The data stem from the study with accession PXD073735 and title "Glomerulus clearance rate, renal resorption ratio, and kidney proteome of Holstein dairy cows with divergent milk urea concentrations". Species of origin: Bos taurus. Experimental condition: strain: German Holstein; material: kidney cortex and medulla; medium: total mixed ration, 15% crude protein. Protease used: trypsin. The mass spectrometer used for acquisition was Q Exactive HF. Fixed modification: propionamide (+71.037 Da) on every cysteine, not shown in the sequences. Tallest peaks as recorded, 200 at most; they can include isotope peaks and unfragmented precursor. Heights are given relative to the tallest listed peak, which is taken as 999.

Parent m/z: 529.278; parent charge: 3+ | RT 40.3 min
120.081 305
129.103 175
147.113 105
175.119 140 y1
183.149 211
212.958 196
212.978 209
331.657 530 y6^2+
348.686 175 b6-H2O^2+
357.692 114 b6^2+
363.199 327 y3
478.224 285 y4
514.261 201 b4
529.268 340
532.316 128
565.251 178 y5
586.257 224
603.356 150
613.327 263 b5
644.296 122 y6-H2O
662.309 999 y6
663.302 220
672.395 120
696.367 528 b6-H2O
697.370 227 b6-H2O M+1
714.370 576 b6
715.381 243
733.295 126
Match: RIEDVTPIPSDSTR (almost certain, 99%)
PTMs: none | Calculated monoisotopic mass: 1584.8107 Da | Cleavages seen: 8 of 13 | From protein: Small ribosomal subunit protein uS11 (RPS14, F6QMQ4) | Neutral mass: 1584.812 Da | Cleavage: one end was not made by the enzyme | Order not shown by the fragments: R1-D4, P7-I8, S12-T13